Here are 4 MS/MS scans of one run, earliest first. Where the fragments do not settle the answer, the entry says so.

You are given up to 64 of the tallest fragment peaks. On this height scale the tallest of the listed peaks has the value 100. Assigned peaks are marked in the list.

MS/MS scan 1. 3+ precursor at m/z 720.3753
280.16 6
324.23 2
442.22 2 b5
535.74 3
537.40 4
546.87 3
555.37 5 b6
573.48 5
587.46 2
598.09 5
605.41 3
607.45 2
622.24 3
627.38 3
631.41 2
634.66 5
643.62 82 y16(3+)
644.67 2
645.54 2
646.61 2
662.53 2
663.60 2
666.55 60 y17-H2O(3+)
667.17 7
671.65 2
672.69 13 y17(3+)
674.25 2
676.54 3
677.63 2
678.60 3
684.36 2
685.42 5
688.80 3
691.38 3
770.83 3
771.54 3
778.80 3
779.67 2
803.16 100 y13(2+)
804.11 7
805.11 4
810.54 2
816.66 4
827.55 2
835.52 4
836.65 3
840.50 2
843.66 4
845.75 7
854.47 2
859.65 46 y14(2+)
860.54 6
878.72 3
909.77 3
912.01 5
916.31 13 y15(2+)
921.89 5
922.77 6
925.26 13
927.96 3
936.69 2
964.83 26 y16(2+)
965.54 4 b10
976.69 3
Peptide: SGSPLIPLAEFREPEIM(+15.99)EK
Confidence: 70%

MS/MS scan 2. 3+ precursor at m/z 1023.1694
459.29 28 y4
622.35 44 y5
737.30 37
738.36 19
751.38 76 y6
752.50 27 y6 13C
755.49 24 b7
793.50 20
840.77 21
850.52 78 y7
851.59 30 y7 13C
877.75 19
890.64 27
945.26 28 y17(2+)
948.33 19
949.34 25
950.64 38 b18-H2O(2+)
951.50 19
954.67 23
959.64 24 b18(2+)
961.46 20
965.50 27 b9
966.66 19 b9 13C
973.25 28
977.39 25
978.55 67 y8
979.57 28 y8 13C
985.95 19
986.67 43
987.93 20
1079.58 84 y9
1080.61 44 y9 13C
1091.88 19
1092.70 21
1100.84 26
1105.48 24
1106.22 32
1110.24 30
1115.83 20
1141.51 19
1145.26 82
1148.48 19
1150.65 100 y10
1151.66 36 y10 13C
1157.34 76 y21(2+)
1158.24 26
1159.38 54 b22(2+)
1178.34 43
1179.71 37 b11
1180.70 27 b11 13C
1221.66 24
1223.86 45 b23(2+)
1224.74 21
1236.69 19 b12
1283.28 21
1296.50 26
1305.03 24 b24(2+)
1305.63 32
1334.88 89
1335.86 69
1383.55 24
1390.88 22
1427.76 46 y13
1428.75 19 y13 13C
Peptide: THTQDATPLTLGQEFGGYATQVEYGLNR
Confidence: 90%
Calculated mass: 3066.4683 Da; Bond coverage: 12 of 27; Residues the ladder does not order: T1-T7, P8-L9, T10-L11, Q13-F15, G16-Y18, G25-R28

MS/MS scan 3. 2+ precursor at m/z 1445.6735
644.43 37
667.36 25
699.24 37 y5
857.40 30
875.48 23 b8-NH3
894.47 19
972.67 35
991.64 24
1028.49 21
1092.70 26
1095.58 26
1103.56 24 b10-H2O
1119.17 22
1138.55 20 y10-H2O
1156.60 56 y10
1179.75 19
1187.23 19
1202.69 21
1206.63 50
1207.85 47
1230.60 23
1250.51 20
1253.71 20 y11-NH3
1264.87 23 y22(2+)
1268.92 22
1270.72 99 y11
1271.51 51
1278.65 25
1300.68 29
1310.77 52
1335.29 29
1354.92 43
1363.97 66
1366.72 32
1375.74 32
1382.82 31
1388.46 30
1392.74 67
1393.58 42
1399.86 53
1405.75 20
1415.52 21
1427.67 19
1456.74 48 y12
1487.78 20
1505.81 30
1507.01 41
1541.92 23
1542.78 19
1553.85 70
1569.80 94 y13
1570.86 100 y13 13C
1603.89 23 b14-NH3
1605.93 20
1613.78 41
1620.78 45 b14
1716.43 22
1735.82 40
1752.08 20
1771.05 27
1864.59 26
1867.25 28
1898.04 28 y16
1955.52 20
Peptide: TFNEALDTTQTVIWNGPM(+15.99)GVFEM(+15.99)EK
Confidence: 90%
Calculated mass: 2889.3201 Da; Bond coverage: 7 of 24; Residues the ladder does not order: T1-N3, E4-T9, Q10-V12, G16-V20, F21-K25

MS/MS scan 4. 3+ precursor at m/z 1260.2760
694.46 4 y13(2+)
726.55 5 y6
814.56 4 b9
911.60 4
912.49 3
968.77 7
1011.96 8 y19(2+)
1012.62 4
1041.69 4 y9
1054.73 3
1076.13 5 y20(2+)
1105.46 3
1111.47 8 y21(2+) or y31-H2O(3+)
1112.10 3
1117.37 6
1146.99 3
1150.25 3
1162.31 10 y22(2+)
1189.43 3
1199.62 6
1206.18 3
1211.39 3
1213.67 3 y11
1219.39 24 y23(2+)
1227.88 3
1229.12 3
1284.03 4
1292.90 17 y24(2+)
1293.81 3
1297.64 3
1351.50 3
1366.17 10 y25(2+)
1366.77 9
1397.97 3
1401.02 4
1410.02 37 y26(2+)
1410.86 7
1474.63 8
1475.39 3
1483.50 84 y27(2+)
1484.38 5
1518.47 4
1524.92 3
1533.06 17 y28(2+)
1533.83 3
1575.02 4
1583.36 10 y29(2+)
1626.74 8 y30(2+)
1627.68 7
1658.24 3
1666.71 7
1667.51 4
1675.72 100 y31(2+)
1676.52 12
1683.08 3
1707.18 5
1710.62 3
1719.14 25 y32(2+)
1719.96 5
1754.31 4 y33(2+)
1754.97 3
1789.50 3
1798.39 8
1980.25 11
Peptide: LASASPSTVFSFFNTAQSNSSLFSSGDEADRPANIR
Confidence: 99%
Calculated mass: 3777.7871 Da; Bond coverage: 18 of 35; Residues the ladder does not order: L1-S3, T15-A16, S18-F23, G26-D27, E28-D30, R31-R36

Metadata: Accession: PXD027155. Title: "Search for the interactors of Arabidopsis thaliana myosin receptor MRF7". The sample comes from Arabidopsis thaliana. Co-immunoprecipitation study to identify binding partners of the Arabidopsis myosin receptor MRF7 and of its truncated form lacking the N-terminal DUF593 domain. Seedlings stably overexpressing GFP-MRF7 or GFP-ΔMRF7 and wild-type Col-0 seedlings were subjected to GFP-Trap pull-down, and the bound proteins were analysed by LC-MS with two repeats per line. Proteins were subjected to digestion with trypsin. Instrument: LTQ Orbitrap Velos, CID. The fragment scans are low resolution (about ±0.5 m/z).